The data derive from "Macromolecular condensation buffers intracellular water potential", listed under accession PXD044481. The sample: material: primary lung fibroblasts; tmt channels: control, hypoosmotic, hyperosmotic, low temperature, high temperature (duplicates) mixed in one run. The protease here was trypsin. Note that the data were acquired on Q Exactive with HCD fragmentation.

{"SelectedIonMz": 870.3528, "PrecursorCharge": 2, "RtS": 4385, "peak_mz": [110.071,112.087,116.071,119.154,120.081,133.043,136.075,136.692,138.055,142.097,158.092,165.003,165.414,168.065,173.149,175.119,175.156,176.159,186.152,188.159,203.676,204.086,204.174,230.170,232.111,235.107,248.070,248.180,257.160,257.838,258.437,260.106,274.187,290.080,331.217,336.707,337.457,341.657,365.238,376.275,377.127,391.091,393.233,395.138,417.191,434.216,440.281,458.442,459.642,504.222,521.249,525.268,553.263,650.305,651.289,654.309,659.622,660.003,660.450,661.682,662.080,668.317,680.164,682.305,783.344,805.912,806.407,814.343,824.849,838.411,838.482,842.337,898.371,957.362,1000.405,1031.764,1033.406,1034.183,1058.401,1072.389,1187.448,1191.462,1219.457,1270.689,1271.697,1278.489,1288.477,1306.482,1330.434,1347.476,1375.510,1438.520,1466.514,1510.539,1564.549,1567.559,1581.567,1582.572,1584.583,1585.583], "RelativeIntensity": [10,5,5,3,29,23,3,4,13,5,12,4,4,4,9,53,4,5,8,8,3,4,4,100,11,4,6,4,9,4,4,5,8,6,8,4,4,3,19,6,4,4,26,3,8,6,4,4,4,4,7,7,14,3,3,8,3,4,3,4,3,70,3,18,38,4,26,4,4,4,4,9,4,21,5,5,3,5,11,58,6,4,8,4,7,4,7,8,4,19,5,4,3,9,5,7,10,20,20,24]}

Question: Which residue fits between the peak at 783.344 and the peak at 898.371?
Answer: Taking the difference yields 115.027, in agreement with aspartate (D), residue mass 115.027.

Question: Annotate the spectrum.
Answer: y1 at 175.119; y2 at 274.187; y3 at 434.216; y4 at 521.249; y5 at 668.317; y6 at 783.344; y7 at 898.371; y8 at 1058.401; y9 at 1187.448; y10 at 1347.476; b1 at 393.233; b2 at 553.263; b3 at 682.305; b4 at 842.337; b5 at 957.362; b6 at 1072.389; b7 at 1219.457; b8 at 1306.482; b9 at 1466.514; y1-17 at 158.092; y2-17 at 257.160; y3-17 at 417.191; y4-17 at 504.222; y5-18 at 650.305; y5-17 at 651.289; b8-18 at 1288.477; a1 at 365.238; a2 at 525.268; a3 at 654.309; a4 at 814.343; a7 at 1191.462; a8 at 1278.489; a9 at 1438.520; int(C[Carbamidomethyl]V-28) at 232.111; int(FS) at 235.107; int(SC[Carbamidomethyl]) at 248.070; int(C[Carbamidomethyl]V) at 260.106; int(C[Carbamidomethyl]E) at 290.080; int(FSC[Carbamidomethyl]-18) at 377.127; int(C[Carbamidomethyl]DD) at 391.091; int(FSC[Carbamidomethyl]) at 395.138; imm. R-17 at 112.087; imm. F at 120.081; imm. C(cam) at 133.043; imm. Y at 136.075; tag ion at 230.170

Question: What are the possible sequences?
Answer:
1. [TMT6plex]-YC[Carbamidomethyl]EC[Carbamidomethyl]DDFSC[Carbamidomethyl]VR	0.99